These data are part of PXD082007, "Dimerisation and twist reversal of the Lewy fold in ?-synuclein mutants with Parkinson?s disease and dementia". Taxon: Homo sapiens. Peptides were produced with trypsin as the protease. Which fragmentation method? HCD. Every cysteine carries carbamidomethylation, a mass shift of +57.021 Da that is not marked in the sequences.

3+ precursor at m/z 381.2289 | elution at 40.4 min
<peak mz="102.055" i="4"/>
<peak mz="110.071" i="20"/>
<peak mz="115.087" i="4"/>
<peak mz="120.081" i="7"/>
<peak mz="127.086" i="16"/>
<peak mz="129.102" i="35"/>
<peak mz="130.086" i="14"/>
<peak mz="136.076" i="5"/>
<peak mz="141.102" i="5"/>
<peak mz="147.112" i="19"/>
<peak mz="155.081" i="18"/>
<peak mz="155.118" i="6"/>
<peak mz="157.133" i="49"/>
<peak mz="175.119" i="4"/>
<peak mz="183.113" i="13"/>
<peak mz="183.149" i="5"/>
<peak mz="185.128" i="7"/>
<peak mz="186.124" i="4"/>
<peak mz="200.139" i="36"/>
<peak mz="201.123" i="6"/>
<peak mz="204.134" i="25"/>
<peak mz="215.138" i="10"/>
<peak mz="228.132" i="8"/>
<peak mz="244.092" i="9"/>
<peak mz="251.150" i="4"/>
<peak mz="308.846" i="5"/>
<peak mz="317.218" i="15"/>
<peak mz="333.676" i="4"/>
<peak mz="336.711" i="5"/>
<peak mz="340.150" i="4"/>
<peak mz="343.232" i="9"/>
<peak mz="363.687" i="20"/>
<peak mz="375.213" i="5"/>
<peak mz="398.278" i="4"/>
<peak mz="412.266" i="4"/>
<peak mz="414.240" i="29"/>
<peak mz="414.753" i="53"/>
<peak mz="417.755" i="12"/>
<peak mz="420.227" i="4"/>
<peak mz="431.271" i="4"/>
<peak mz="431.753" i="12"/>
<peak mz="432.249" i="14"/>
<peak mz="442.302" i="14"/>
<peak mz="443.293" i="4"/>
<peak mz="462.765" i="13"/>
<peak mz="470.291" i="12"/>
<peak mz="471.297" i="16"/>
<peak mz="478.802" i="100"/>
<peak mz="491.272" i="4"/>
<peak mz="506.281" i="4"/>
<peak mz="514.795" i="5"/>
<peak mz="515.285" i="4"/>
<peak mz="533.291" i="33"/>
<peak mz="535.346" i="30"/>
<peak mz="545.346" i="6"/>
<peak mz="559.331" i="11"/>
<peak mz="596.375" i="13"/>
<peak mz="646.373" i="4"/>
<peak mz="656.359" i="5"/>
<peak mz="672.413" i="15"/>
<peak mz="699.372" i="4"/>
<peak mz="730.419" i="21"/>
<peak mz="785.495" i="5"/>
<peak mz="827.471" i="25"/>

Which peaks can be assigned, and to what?
147.112: y1 +K, 204.134: y2 +G, 431.271: y4 +AR, 559.331: y5 +Q, 672.413: y6 +L, 336.711: y6²⁺, 785.495: y7 +I, 514.795: y9²⁺ +NE, 228.132: b2 +LN, 129.102: y1-H2O, 130.086: y1-NH3, 186.124: y2-H2O, 506.281: y9-NH3²⁺, 340.150: b3-NH3, 200.139: a2, 102.055: immonium E

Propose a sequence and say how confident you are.
LNEILQARGK
How sure: confident

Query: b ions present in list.
b2.

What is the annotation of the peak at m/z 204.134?
Ion y2 is the peak at m/z 204.134: the last 2 residues (GK), charge 1+.